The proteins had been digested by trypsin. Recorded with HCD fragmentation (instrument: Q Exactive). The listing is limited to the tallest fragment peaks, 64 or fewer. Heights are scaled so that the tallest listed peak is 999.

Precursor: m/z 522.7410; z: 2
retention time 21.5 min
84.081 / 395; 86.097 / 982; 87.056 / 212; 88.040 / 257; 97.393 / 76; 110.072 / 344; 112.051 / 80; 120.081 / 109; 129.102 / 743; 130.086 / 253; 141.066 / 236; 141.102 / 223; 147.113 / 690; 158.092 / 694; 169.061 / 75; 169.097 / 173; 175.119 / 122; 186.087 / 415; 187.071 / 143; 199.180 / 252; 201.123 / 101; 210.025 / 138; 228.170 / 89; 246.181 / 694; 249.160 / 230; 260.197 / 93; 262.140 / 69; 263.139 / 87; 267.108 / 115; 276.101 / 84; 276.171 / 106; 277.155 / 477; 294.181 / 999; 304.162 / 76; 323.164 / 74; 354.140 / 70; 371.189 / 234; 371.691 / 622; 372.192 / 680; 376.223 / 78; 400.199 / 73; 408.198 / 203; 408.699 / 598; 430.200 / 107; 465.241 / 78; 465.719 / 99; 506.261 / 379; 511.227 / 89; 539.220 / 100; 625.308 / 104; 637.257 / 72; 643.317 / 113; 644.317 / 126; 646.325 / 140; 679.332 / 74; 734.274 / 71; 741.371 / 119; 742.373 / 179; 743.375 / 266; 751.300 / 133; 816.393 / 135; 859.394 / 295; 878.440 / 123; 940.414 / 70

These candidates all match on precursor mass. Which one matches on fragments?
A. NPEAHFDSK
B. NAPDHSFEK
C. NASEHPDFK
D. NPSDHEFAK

C
b and y ion matches: 2 for A, 5 for B, 10 for C and 2 for D.

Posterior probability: 99%
What each peak is: 84.081 (imm(K-NH3)) | 87.056 (a1) | 88.040 (imm(D)) | 110.072 (imm(H)) | 120.081 (imm(F)) | 129.102 (y1-H2O) | 130.086 (y1-NH3) | 147.113 (y1) | 158.092 (a2) | 169.061 (b2-NH3) | 186.087 (b2) | 276.171 (y2-H2O) | 277.155 (y2-NH3) | 294.181 (y2) | 354.140 (int. SEH) | 430.200 (y7++) | 465.719 (y8++) | 506.261 (y4) | 511.227 (a5) | 539.220 (b5) | 625.308 (y5-H2O) | 643.317 (y5) | 734.274 (b7-NH3) | 751.300 (b7) | 859.394 (y7)